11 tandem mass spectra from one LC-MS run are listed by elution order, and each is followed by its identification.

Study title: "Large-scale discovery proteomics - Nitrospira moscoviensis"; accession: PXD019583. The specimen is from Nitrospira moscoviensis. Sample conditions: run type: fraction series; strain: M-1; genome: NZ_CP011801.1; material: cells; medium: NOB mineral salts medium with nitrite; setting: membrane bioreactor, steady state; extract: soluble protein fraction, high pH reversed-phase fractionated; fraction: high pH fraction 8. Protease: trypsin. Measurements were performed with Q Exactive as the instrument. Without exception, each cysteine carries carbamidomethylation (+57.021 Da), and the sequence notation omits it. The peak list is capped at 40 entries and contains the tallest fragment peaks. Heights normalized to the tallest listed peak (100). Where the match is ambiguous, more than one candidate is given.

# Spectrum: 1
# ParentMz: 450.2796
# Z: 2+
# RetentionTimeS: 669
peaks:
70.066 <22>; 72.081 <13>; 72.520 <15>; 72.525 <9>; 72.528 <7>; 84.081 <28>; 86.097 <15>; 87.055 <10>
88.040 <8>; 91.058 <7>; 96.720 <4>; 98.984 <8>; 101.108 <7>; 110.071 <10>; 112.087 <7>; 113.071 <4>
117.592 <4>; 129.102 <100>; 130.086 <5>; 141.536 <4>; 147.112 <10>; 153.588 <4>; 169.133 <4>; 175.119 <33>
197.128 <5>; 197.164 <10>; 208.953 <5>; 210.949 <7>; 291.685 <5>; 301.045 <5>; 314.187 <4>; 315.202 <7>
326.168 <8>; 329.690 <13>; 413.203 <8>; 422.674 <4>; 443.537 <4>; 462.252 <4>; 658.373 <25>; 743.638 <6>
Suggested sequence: KIPVESVK 0.90
Share of listed intensity explained: 58% | Bonds covered: 3 of 7 | Observed mass: 898.545 Da | Order taken from the database: K1-I2, P3-V4, E5-V7
Peak identities:
70.066: P immonium
72.081: V immonium
84.081: K-NH3 immonium
86.097: L/I immonium
101.108: a1
129.102: y1-H2O
130.086: y1-NH3
147.112: y1
315.202: y3-H2O
326.168: PVE internal
329.690: y6++
413.203: PVES internal
462.252: y4
658.373: y6

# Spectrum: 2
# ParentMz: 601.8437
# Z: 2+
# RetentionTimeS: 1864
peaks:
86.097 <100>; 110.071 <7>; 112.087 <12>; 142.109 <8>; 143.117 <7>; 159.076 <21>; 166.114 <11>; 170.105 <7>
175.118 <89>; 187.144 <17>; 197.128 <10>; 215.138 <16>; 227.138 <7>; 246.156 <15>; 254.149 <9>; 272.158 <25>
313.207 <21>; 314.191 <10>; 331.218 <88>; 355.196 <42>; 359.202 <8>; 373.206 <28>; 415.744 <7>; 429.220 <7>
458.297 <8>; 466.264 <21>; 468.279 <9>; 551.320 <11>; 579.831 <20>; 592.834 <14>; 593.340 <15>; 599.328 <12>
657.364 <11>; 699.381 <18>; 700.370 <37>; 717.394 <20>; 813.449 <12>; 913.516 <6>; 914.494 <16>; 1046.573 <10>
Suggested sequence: TGLTITAVDRR 0.99
Share of listed intensity explained: 86% | Bonds covered: 7 of 10 | Observed mass: 1201.673 Da | Order taken from the database: T6-D9
Peak identities:
86.097: L/I immonium
112.087: R-NH3 immonium
159.076: b2
175.118: y1
187.144: LT-CO internal
197.128: LT-H2O internal
215.138: LT internal
254.149: b3-H2O
272.158: b3
313.207: y2-H2O
314.191: y2-NH3
331.218: y2
355.196: b4-H2O
359.202: y6++
373.206: b4
415.744: y7++
429.220: y3-NH3
466.264: y8++
468.279: b5-H2O
551.320: y10++
592.834: p-H2O++
593.340: p-H2O++ isotope
599.328: y5-NH3
699.381: y6-H2O
700.370: y6-NH3
717.394: y6
813.449: y7-NH3
913.516: y8-H2O
914.494: y8-NH3

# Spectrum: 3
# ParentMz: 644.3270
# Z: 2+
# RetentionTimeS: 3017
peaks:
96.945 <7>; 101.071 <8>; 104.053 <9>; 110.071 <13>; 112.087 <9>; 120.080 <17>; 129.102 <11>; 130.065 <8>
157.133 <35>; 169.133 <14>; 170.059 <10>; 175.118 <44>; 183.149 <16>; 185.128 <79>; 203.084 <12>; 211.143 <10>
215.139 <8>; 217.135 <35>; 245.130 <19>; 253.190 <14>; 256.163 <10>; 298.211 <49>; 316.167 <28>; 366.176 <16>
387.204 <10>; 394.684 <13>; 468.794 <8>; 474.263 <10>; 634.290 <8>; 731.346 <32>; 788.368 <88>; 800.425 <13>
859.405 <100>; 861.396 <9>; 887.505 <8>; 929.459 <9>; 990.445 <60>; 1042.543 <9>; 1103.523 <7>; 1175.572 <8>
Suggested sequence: LAIMAGPCAVER 0.99
Share of listed intensity explained: 76% | Bonds covered: 8 of 11 | Observed mass: 1286.639 Da | Order taken from the database: L1-A2, A9-E11
Peak identities:
104.053: M immonium
112.087: R-NH3 immonium
157.133: a2
175.118: y1
185.128: b2
203.084: MA internal
217.135: IM-CO internal
245.130: IM internal
298.211: b3
316.167: AIM internal
366.176: y6++
387.204: AIMA internal
394.684: y7++
474.263: y4
634.290: y5
731.346: y6
788.368: y7
859.405: y8
990.445: y9
1103.523: y10

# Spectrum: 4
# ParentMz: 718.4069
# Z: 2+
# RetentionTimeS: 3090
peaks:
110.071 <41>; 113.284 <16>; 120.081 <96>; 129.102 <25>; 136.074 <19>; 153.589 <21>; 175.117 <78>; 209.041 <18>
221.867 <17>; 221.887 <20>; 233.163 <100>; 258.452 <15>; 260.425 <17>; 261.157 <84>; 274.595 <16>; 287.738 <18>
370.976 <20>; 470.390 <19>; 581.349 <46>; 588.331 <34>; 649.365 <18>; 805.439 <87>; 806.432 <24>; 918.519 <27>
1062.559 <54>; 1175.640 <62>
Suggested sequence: FLLGSISHGIVHR 0.90
Share of listed intensity explained: 60% | Bonds covered: 5 of 12 | Observed mass: 1434.799 Da | Order taken from the database: F1-L2, L3-S5, S7-H8, G9-H12
Peak identities:
110.071: H immonium
120.081: F immonium
175.117: y1
233.163: a2
261.157: b2
581.349: y5
588.331: y11++
805.439: y7
918.519: y8

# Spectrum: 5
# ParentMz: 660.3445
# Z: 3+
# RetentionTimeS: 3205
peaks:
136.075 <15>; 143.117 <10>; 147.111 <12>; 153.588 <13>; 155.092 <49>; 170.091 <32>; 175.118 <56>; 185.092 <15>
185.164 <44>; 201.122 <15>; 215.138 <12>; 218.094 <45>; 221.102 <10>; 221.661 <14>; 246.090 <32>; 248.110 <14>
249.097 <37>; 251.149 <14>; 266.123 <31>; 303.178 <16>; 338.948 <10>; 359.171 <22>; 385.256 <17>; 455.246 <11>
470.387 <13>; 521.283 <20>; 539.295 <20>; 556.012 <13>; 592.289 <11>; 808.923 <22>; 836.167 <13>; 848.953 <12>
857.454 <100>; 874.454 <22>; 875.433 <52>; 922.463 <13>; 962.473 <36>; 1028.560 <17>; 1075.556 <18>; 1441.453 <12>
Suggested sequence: HQPPFTSRPWVLTEAGR 0.90
Share of listed intensity explained: 35% | Bonds covered: 6 of 16 | Observed mass: 1978.012 Da | Order taken from the database: H1-Q2, P4-R8, P9-E14
Peak identities:
175.118: y1
248.110: b2-H2O
249.097: b2-NH3
266.123: b2
303.178: y3
808.923: y14++
848.953: y15-NH3++
857.454: y15++
874.454: b15++
1028.560: y9

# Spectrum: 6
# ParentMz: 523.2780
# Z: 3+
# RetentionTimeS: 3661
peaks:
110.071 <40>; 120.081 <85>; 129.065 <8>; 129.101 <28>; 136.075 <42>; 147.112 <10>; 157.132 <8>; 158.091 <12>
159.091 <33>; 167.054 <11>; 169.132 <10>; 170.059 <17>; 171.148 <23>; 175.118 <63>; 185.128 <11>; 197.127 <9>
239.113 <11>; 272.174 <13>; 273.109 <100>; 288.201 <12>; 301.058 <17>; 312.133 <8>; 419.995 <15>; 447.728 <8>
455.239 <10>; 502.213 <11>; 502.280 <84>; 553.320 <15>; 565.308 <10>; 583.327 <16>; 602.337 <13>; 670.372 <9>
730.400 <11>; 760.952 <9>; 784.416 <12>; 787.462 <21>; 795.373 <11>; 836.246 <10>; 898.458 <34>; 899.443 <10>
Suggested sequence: VVGLHFMNPAPVMR 0.90
Share of listed intensity explained: 44% | Bonds covered: 4 of 13 | Observed mass: 1566.812 Da | Order taken from the database: V1-M7, P9-A10, P11-M13
Peak identities:
110.071: H immonium
120.081: F immonium
158.091: y1-NH3
169.132: PV-CO internal
171.148: a2
175.118: y1
197.127: PV internal
455.239: GLHF internal
502.280: y4
670.372: y6
784.416: b7
898.458: b8

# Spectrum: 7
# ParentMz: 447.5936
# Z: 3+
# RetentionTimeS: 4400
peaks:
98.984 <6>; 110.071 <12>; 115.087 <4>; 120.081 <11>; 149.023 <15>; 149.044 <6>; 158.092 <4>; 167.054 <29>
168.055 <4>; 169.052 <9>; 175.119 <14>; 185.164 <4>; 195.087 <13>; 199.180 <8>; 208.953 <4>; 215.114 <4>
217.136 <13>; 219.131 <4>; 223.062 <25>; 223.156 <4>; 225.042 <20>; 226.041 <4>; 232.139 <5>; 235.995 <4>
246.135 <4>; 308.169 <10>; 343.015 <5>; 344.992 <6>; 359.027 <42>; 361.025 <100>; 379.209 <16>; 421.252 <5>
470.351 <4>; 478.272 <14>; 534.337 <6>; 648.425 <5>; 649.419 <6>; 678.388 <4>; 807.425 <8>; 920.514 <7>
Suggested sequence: LLGHIESIVFGR 0.99
Share of listed intensity explained: 27% | Bonds covered: 7 of 11 | Observed mass: 1339.759 Da | Order taken from the database: L1-H4, S7-I8
Peak identities:
110.071: H immonium
120.081: F immonium
158.092: y1-NH3
175.119: y1
199.180: a2
215.114: y2-NH3
232.139: y2
308.169: LGH internal
379.209: y3
421.252: b4
478.272: y4
534.337: b5
678.388: y6
807.425: y7
920.514: y8

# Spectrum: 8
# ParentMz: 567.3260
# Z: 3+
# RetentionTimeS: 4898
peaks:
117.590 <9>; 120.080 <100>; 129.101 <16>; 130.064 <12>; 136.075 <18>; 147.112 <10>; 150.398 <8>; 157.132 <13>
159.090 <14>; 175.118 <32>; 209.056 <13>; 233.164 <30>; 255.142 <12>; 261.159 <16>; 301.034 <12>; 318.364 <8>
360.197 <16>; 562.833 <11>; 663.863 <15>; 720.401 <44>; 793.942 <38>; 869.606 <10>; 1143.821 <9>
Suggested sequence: IFLSDRPVWLIGAGR 0.90
Share of listed intensity explained: 68% | Bonds covered: 6 of 14 | Observed mass: 1698.956 Da | Order taken from the database: S4-D5, R6-I11, G12-G14
Peak identities:
120.080: F immonium
159.090: W immonium
175.118: y1
233.164: a2
261.159: b2
360.197: y4
562.833: y10++
663.863: y12++
720.401: y13++
793.942: y14++

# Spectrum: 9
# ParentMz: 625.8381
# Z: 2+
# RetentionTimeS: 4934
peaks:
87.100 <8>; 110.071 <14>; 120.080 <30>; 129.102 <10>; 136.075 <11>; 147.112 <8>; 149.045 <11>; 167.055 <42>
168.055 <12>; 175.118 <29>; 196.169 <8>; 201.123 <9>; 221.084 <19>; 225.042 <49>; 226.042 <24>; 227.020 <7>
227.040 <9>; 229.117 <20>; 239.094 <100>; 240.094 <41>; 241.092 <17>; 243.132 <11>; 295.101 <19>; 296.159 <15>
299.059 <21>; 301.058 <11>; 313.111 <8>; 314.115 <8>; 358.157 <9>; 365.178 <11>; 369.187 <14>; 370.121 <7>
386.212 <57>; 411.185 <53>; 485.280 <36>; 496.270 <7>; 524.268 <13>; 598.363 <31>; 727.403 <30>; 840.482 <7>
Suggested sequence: (pyro)-QALDLEIVPNR 0.99
Share of listed intensity explained: 36% | Bonds covered: 7 of 10 | Observed mass: 1249.662 Da | Order taken from the database: Q1-L3, P9-N10
Peak identities:
175.118: y1
296.159: b3
358.157: DLE internal
369.187: y3-NH3
386.212: y3
411.185: b4
485.280: y4
496.270: a5
524.268: b5
598.363: y5
727.403: y6
840.482: y7

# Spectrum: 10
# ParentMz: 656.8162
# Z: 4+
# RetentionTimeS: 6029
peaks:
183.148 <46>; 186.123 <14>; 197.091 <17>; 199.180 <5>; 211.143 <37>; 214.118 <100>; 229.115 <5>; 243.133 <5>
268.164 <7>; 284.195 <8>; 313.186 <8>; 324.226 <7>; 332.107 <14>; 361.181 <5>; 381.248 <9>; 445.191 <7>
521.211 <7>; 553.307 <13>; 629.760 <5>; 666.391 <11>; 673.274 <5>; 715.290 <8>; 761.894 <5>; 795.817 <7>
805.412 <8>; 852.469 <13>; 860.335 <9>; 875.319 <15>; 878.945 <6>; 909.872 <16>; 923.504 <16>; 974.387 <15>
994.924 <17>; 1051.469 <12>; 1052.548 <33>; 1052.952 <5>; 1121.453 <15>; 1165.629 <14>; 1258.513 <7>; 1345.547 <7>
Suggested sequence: VNVPLLGIVENMSHFVCGHCGER 0.99
Share of listed intensity explained: 71% | Bonds covered: 15 of 22 | Observed mass: 2623.236 Da | Order taken from the database: V1-N2, P4-L5, G7-I8, N11-M12, G18-H19, G21-R23
Peak identities:
183.148: PL-CO internal
186.123: a2
197.091: b2-NH3
211.143: PL internal
214.118: b2
229.115: VE internal
284.195: LLG internal
313.186: b3
324.226: PLL internal
361.181: y3
381.248: PLLG internal
521.211: y4
629.760: y10++
673.274: y11++
715.290: y6
795.817: y13++
860.335: y14++
875.319: y7
909.872: y15++
974.387: y8
994.924: y17++
1051.469: y18++
1121.453: y9
1258.513: y10
1345.547: y11

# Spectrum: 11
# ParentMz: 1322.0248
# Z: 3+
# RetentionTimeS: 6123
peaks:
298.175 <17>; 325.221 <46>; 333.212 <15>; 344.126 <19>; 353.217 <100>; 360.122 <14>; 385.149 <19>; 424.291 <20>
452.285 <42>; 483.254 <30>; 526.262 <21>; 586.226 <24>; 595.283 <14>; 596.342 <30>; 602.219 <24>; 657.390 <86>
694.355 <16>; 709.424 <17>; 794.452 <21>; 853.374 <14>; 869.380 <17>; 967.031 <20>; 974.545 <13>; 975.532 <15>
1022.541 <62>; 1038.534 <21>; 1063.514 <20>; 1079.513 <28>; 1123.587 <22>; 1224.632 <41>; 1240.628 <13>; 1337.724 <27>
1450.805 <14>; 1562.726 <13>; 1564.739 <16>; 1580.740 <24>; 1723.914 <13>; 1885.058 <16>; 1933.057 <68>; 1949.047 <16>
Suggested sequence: GPIPM(ox)DGANPIWESVPGVVVPLSGQLITTPMHPNISVK 0.90
Share of listed intensity explained: 69% | Bonds covered: 12 of 37 | Observed mass: 3963.053 Da | Order taken from the database: G1-N9, P10-I11, W12-V15, P16-V20, P21-Q25, P30-M31, P33-I35, S36-K38
Peak identities:
298.175: PLS internal
333.212: y3
353.217: VPGV internal
360.122: PM(ox)D internal
452.285: PGVVV internal
483.254: PLSGQ internal
526.262: PIWE internal
596.342: PLSGQL internal
602.219: PM(ox)DGAN internal
657.390: y6
794.452: y7
869.380: b9
967.031: y18++
1022.541: y9
1079.513: b11
1123.587: y10
1224.632: y11
1337.724: y12
1450.805: y13
1562.726: b15-H2O
1580.740: b15
1933.057: y18